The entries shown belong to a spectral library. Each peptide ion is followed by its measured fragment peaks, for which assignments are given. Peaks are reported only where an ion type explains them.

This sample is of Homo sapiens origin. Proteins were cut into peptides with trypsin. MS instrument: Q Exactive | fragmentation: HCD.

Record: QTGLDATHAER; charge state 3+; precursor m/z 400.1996
143.118	424	internal GL-CO
158.092	75	y1-NH3
159.077	407	internal TG
171.113	137	internal GL
175.119	437	y1
187.071	226	internal DA
209.104	64	internal HA
212.103	89	b2-H2O
213.087	94	b2-NH3
230.114	64	b2
239.114	101	internal TH
256.632	999	y4++
269.126	69	b3-H2O
286.140	129	internal GLD
298.151	111	y5-H2O++
304.162	165	y2
307.156	564	y5++
333.669	116	y6-H2O++
342.675	330	y6++
375.199	975	y3
391.183	176	y7-H2O++
391.679	94	y7-NH3++
394.195	194	p-H2O+++
456.730	116	y8++
485.241	190	y9++
497.235	255	b5-H2O
512.258	834	y4
568.273	107	b6-H2O
613.305	476	y5
684.342	169	y6
799.370	329	y7
Reliability: confident, 99%

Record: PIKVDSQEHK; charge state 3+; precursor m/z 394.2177
129.102	999	y1-H2O
130.086	179	y1-NH3
147.113	167	y1
183.149	408	a2
211.144	67	b2
266.161	71	y2-H2O
277.171	58	b5++
284.172	136	y2
314.656	60	y5++
388.213	83	p-H2O+++
388.542	66	p-NH3+++
413.213	70	y3
477.241	75	y8-NH3++
485.751	184	y8++
542.292	91	y9++
628.306	108	y5
743.330	109	y6
824.390	88	y7-H2O
842.400	228	y7
Reliability: confident, 99%